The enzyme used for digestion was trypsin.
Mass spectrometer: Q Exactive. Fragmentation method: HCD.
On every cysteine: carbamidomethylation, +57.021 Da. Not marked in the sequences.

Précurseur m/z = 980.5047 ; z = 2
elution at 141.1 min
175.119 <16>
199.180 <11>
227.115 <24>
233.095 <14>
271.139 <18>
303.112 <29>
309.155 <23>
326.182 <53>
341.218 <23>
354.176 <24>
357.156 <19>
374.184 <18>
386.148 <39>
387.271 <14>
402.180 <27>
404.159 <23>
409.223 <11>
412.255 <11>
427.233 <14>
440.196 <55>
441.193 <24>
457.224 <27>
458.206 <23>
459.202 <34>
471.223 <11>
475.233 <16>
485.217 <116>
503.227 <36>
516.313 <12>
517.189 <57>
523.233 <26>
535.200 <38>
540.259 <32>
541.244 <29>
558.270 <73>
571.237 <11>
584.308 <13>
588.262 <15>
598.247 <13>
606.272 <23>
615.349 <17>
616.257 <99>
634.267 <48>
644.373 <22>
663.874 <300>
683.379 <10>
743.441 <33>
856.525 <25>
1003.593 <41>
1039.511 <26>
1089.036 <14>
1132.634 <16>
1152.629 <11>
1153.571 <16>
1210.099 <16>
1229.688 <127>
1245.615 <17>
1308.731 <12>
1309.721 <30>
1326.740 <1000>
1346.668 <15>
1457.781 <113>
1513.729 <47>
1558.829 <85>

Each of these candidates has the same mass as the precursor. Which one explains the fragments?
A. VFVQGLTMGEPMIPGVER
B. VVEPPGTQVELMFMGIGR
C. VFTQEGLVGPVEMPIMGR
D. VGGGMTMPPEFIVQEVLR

D
Matching the b and y ions to the spectrum gives 2 for A, 1 for B, 1 for C and 18 for D.

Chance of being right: 99%
Peak identities:
175.119,y1
233.095,int(MT)
271.139,b4
303.112,int(GGGM)
341.218,int(IVQ)
374.184,a5
387.271,y3
402.180,b5
471.223,int(PPEF)
475.233,a6
485.217,b6-H2O
503.227,b6
516.313,y4
584.308,int(PPEFI)
606.272,a7
615.349,y10 2+
616.257,b7-H2O
634.267,b7
644.373,y5
663.874,y11 2+
683.379,int(PPEFIV)
743.441,y6
856.525,y7
1003.593,y8
1132.634,y9
1229.688,y10
1308.731,y11-H2O
1309.721,y11-NH3
1326.740,y11
1457.781,y12
1558.829,y13